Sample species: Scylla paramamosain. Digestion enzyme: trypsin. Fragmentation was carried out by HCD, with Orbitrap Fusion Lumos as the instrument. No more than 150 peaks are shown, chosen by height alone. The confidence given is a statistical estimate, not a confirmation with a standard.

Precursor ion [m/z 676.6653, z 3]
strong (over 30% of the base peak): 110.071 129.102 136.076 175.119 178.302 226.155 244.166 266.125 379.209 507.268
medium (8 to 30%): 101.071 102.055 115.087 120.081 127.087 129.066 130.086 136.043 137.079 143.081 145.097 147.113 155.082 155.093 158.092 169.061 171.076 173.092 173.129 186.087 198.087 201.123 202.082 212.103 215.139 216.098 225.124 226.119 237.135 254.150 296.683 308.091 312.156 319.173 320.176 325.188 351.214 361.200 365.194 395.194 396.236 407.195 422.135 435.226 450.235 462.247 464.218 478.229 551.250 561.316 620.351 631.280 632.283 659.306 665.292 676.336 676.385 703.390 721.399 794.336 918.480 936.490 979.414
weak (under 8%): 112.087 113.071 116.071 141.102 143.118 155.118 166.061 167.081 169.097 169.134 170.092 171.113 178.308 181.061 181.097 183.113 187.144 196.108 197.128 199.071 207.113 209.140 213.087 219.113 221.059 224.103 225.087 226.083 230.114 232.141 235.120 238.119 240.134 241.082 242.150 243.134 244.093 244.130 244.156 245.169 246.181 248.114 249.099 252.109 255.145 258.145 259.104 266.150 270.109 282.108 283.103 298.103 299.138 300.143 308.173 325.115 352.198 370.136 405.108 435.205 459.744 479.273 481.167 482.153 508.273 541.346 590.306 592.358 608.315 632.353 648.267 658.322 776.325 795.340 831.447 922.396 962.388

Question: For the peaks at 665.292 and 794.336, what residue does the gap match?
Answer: The separation is 129.044, consistent with glutamate (E) at residue mass 129.043.

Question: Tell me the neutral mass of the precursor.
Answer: Using (m/z − 1.00728) × 3, the mass is 2026.974 Da.

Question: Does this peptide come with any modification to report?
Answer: Yes, modified as follows: dioxidation on M17.

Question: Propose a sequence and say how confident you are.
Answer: AAVHQLTQSLGQENSGM[Dioxidation]PK
Match confidence: 0.90

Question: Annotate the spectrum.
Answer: immonium Q at 101.071 | immonium E at 102.055 | immonium H at 110.071 | a_2 at 115.087 | y_1-18 at 129.102 | y_1-17 at 130.086 | b_2 at 143.081 | y_1 at 147.113 | y_2-18 at 226.155 | int. SLG-18 at 240.134 | b_3 at 242.150 | y_2 at 244.166 | y_2 iso1 at 245.169 | int. SLG at 258.145 | int. NSG at 259.104 | int. SGM[Dioxidation] at 308.091 | int. AVH at 308.173 | a_4 at 351.214 | b_7-18(2+) at 352.198 | b_7(2+) at 361.200 | int. VHQ at 365.194 | b_4 at 379.209 | y_3 at 407.195 | int. NSGM[Dioxidation] at 422.135 | b_9-18(2+) at 459.744 | y_4 at 464.218 | a_5 at 479.273 | b_5 at 507.268 | b_5 iso1 at 508.273 | y_5 at 551.250 | a_6 at 592.358 | b_6 at 620.351 | y_6-17 at 648.267 | y_6 at 665.292 | b_7-18 at 703.390 | b_7 at 721.399 | y_7-18 at 776.325 | y_7 at 794.336 | y_7 iso1 at 795.340 | b_8-18 at 831.447 | b_9-18 at 918.480 | y_8 at 922.396 | b_9 at 936.490 | y_9-17 at 962.388 | y_9 at 979.414

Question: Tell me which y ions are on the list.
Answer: y1, y2, y3, y4, y5, y6, y7, y8 and y9.

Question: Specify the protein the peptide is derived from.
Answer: Dihydropteridine reductase (O3P69_005204, A0AAW0UAF1), residues 179 to 197.

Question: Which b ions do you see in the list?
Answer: b2, b3, b4, b5, b6, b7 and b9.